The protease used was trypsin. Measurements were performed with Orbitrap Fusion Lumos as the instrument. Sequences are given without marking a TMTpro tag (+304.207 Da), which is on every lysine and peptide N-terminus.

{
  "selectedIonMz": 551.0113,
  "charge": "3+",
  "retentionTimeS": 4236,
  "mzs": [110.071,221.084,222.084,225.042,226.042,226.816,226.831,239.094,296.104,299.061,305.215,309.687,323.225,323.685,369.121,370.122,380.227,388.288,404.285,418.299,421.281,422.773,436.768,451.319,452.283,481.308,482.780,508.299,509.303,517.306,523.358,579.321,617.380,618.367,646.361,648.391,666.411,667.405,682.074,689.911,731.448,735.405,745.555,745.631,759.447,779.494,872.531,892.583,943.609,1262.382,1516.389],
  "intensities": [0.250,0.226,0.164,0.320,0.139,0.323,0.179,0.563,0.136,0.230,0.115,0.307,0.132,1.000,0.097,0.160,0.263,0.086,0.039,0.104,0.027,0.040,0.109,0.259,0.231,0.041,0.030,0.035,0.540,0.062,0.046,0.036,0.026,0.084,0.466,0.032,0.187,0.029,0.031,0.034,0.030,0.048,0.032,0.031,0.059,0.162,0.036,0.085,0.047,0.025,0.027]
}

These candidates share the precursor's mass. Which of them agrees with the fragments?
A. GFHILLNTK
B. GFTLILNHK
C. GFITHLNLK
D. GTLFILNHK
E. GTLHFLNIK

A fits best. Matched b and y ions stand at 11 for A, 2 for B, 2 for C, 1 for D and 1 for E.

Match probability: 98%
Explained peaks: b3 2+ at 323.685, b2 at 509.303, b3 at 646.361, b4 2+ at 380.227, y1 at 451.319, immonium H at 110.071, y3 at 666.411, y4 at 779.494, intact tag at 305.215, b5 2+ at 436.768, y5 at 892.583, a3 at 618.367, b4 at 759.447, a2 at 481.308, b5 at 872.531, a4 at 731.448